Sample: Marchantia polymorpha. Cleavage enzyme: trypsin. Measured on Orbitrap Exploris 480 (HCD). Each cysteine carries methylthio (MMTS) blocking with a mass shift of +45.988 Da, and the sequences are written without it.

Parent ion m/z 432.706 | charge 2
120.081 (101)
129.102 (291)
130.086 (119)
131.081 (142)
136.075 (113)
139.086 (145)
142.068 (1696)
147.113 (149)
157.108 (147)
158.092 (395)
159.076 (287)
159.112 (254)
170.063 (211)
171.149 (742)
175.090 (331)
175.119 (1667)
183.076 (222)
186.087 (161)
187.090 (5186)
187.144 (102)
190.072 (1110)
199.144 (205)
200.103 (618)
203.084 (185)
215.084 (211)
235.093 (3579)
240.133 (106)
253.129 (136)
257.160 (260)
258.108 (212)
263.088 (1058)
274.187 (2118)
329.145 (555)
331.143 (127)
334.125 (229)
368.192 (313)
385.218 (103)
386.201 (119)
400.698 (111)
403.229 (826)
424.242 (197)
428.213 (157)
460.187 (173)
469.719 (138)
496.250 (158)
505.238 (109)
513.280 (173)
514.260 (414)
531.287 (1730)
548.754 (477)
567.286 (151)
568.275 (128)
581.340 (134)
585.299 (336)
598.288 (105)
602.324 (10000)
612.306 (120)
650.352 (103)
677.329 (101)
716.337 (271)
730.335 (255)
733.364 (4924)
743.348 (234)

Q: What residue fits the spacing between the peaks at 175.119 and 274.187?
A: Subtraction gives 99.068, which matches the residue mass of valine (V) (99.068).

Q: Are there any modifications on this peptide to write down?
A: None to report.

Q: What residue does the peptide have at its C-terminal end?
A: R, arginine.

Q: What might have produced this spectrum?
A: MMAQEVR
Probability correct: 99%

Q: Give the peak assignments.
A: y1-18 = 157.11, y1-17 = 158.09, int(MA-28) = 175.09, y1 = 175.12, int(AQ) = 200.10, int(MA) = 203.08, a2 = 235.09, y2-17 = 257.16, int(QE) = 258.11, b2 = 263.09, y2 = 274.19, int(AQE) = 329.15, int(MAQ) = 331.14, b3 = 334.13, y3-18 = 385.22, y3-17 = 386.20, y3 = 403.23, int(AQEV) = 428.21, int(MAQE) = 460.19, y4-18 = 513.28, y4-17 = 514.26, y4 = 531.29, y5-17 = 585.30, y5 = 602.32, y6-17 = 716.34, y6 = 733.36

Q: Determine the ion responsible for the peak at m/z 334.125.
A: m/z 334.125 corresponds to b3, i.e. the first 3 residues (MMA), charge 1+.

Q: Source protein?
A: dynamin GTPase (AXG93_1838s1110, A0A176WGT2), residues 768 to 774.